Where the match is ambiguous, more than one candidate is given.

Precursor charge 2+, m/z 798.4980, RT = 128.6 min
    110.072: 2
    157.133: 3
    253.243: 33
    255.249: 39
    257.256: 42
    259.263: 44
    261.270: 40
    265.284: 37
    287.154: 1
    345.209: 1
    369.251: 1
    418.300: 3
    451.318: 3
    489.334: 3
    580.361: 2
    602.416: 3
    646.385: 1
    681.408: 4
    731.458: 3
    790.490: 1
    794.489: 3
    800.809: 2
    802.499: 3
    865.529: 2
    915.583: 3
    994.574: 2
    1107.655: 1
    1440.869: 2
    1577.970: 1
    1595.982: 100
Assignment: (+304.21)-LALEALTEK(+304.21) (strong)
PTMs: a TMTpro tag on the N-terminus and a TMTpro tag on K9
Molecular formula: C60[13C]14H128N12[15N]4O21
Precursor error: +1.5 ppm
Backbone bonds with an ion: 8 of 8
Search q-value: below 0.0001
Observed mass: 1594.981 Da
Identified fragments: 451.318 y1; 580.361 y2; 681.408 y3; 794.489 y4; 865.529 y5; 994.574 y6; 1107.655 y7; 418.300 b1; 489.334 b2; 602.416 b3; 731.458 b4; 802.499 b5; 915.583 b6; 1595.982 parent

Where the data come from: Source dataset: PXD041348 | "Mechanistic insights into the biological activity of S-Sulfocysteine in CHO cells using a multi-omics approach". Taxonomy: Cricetulus griseus. Sample conditions: run type: fraction series; strain: CHO-K1 GS; material: cells; extract: tryptic peptides, high pH reversed-phase fraction; fraction: fraction 3. For digestion, trypsin was used. Acquisition was done on timsTOF Pro.